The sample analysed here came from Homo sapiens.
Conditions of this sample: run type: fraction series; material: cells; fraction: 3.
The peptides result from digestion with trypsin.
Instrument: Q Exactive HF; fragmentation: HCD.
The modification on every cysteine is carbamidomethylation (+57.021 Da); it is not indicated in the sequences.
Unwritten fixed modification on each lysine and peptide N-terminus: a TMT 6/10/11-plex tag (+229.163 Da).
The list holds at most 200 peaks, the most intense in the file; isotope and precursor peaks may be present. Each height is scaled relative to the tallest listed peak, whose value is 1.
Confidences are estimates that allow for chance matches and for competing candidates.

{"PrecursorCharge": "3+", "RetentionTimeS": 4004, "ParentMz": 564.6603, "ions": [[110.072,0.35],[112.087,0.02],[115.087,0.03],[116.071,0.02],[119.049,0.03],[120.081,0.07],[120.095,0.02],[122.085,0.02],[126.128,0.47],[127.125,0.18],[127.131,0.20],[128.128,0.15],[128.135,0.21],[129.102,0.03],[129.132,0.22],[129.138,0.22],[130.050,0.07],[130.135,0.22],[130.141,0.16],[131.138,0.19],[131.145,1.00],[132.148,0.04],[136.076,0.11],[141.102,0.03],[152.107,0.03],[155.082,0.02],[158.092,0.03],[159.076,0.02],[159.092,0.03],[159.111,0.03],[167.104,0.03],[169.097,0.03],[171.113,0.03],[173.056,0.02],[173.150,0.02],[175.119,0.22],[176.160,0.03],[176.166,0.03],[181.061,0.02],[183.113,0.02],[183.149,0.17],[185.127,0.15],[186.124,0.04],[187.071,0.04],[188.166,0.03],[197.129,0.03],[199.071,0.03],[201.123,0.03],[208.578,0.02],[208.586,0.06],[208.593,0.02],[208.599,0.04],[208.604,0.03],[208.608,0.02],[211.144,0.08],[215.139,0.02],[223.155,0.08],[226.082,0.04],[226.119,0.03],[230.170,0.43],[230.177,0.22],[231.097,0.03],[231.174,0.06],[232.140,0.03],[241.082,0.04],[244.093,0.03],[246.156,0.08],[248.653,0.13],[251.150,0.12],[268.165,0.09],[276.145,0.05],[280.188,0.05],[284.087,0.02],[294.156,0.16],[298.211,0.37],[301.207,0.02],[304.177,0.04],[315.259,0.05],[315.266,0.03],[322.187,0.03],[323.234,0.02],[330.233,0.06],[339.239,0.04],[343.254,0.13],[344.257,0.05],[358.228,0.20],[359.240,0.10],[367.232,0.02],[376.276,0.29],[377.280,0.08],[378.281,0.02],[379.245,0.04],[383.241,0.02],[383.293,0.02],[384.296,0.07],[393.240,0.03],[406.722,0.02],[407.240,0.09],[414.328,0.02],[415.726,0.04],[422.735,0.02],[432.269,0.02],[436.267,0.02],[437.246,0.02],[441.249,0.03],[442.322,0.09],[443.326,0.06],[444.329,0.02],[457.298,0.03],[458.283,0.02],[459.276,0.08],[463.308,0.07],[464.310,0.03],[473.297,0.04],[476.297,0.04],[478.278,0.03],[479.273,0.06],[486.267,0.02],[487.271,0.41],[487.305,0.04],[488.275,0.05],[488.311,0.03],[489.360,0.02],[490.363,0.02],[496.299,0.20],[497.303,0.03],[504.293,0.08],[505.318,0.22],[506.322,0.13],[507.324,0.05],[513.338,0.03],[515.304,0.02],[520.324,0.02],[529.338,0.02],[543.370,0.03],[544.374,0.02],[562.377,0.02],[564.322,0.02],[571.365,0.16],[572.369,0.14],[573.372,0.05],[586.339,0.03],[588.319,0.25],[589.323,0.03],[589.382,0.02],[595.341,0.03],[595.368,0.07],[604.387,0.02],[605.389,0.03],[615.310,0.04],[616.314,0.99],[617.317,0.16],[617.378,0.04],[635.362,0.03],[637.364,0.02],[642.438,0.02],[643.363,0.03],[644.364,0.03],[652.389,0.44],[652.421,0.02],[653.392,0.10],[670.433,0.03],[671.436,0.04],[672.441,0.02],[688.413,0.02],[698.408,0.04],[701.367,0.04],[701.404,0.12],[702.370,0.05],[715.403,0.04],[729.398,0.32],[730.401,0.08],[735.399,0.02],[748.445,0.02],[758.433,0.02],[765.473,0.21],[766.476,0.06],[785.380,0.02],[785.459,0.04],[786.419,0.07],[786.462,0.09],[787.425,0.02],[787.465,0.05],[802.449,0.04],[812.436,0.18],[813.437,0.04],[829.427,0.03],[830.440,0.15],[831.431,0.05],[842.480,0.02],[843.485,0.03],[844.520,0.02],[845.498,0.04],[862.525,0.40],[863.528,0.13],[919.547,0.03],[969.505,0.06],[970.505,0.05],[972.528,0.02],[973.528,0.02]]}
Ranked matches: {"QEELTPLGVHLAR": "99%"}
Modified residues: only the fixed ones
Chemical formula: C72[13C]4H127N20[15N]O22
Mass error: +1.3 ppm
Share of listed intensity explained: 65%
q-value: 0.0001
Taxon: Homo sapiens
Neutral mass: 1690.959 Da
Order not shown by the fragments: none
Interpreted peaks: imm. H at 110.07 | imm. R-NH3 at 112.09 | tag reporter at 126.13 | tag reporter at 127.13 | tag reporter at 127.13 | tag reporter at 128.13 | tag reporter at 128.14 | tag reporter at 129.13 | tag reporter at 129.14 | tag reporter at 130.14 | tag reporter at 130.14 | tag reporter at 131.14 | tag reporter at 131.15 | tag reporter iso1 at 132.15 | y1-NH3 at 158.09 | int. LG at 171.11 | y1 at 175.12 | int. PL-CO at 183.15 | int. LA at 185.13 | int. LT-H2O at 197.13 | int. PL at 211.14 | int. LT at 215.14 | int. HL-CO at 223.16 | tag ion at 230.17 | tag ion iso1 at 231.17 | y2 at 246.16 | y4++ at 248.65 | int. HL at 251.15 | int. PLG at 268.17 | int. GVH at 294.16 | int. HLA at 322.19 | a1 at 330.23 | b1 at 358.23 | y3 at 359.24 | int. PLGV at 367.23 | y7++ at 383.24 | int. LGVH at 407.24 | a2 at 459.28 | y4-NH3 at 479.27 | b2 at 487.27 | b2 iso1 at 488.28 | y4 at 496.30 | y4 iso1 at 497.30 | int. PLGVH at 504.29 | a3 at 588.32 | a3 iso1 at 589.32 | y5 at 595.37 | b3 at 616.31 | b3 iso1 at 617.32 | int. PLGVHL at 617.38 | y6-NH3 at 635.36 | y6 at 652.39 | y6 iso1 at 653.39 | a4 at 701.40 | b11-NH3++ at 715.40 | b4 at 729.40 | b4 iso1 at 730.40 | y7-NH3 at 748.45 | y7 at 765.47 | y7 iso1 at 766.48 | a5 at 802.45 | b5-H2O at 812.44 | b5-H2O iso1 at 813.44 | b5 at 830.44 | y8-NH3 at 845.50 | y8 at 862.53 | y8 iso1 at 863.53